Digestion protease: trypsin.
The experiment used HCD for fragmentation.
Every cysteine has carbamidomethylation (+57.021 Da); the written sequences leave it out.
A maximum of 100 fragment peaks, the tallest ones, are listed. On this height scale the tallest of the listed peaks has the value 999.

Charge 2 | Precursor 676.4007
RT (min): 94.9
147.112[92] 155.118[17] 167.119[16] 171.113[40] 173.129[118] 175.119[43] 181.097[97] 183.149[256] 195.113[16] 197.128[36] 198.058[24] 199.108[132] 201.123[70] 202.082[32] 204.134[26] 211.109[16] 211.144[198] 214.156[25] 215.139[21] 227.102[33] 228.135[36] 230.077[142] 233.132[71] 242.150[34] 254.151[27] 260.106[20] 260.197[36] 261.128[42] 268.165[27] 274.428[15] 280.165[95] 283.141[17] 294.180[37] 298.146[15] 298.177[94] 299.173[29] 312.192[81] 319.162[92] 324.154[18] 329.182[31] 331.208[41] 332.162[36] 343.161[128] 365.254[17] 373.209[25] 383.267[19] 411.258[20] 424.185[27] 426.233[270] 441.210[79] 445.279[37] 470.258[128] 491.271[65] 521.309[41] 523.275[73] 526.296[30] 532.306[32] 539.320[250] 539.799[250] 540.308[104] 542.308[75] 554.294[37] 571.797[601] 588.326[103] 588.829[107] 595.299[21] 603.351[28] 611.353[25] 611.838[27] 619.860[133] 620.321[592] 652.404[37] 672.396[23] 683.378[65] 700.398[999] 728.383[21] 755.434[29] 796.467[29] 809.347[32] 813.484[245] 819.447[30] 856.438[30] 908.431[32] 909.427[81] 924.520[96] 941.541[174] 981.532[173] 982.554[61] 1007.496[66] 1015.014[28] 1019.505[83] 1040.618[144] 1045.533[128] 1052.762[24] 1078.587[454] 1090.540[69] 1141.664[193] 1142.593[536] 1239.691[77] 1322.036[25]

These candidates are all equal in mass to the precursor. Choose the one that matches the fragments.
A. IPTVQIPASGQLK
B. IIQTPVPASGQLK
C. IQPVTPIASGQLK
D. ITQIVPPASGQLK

Final answer: A, IPTVQIPASGQLK.

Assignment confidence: very high
What each peak is: 147.112 y1, 260.197 y2, 445.279 y4, 532.306 y5, 603.351 y6, 700.398 y7, 813.484 y8, 941.541 y9, 1040.618 y10, 1141.664 y11, 619.860 y12++, 211.144 b2, 312.192 b3, 411.258 b4, 539.320 b5, 652.404 b6, 683.378 y7-NH3, 796.467 y8-NH3, 924.520 y9-NH3, 611.353 y12-NH3++, 294.180 b3-H2O, 521.309 b5-H2O, 183.149 a2, 383.267 a4, 280.165 int(PTV-H2O), 298.177 int(PTV), 299.173 int(GQL), 329.182 int(TVQ), 426.233 int(PTVQ), 441.210 int(PASGQ), 554.294 int(PASGQL)